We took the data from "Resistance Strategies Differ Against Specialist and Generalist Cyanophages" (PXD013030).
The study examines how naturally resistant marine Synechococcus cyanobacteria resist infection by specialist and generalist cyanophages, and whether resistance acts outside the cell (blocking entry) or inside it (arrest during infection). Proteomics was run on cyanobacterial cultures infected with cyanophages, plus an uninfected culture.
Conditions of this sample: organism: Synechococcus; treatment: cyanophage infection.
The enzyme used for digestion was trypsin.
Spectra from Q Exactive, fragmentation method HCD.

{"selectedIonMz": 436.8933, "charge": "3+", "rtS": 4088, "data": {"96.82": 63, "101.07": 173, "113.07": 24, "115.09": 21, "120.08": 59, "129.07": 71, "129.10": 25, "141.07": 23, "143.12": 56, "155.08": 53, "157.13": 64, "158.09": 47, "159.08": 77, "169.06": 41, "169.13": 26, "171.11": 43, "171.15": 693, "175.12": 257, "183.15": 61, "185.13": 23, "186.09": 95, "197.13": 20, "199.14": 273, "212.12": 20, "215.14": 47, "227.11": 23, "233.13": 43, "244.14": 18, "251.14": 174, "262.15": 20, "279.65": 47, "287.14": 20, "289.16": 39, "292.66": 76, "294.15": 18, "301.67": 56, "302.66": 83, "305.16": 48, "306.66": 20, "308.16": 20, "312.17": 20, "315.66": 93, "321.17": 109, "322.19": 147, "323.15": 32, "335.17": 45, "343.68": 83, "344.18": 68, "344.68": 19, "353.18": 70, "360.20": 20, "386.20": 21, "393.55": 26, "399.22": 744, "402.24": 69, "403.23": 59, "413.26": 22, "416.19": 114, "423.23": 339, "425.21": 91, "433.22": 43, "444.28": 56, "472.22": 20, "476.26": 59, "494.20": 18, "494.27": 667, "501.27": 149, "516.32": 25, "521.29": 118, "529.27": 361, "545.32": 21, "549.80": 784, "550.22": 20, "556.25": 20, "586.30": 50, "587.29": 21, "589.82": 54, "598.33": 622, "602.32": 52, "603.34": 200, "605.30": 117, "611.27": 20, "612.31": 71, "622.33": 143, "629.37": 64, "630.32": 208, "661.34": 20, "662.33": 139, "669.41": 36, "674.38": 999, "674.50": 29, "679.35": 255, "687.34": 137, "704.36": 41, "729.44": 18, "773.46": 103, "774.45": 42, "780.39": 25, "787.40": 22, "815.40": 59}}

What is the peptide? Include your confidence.
SRDGLTGQATFR
Assignment confidence: 99%

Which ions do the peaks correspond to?
101.07: immonium Q | 120.08: immonium F | 158.09: y1-NH3 | 175.12: y1 | 212.12: y3(2+) | 227.11: b2-NH3 | 244.14: b2 | 287.14: internal TGQ | 302.66: y5-H2O(2+) | 305.16: y2-NH3 | 306.66: b6-H2O(2+) | 315.66: b6(2+) | 322.19: y2 | 335.17: b7-H2O(2+) | 416.19: b4 | 423.23: y3 | 476.26: y4-H2O | 494.27: y4 | 529.27: b5 | 602.32: a6 | 605.30: y5-NH3 | 612.31: b6-H2O | 622.33: y5 | 630.32: b6 | 661.34: y6-H2O | 662.33: y6-NH3 | 679.35: y6 | 687.34: b7 | 780.39: y7 | 787.40: a8 | 815.40: b8
Further peaks fit a co-eluting peptide: VVASIVER/2 at m/z 436.76, with 199.14: b2 | 403.23: y3 | 516.32: y4 | 603.34: y5 | 674.38: y6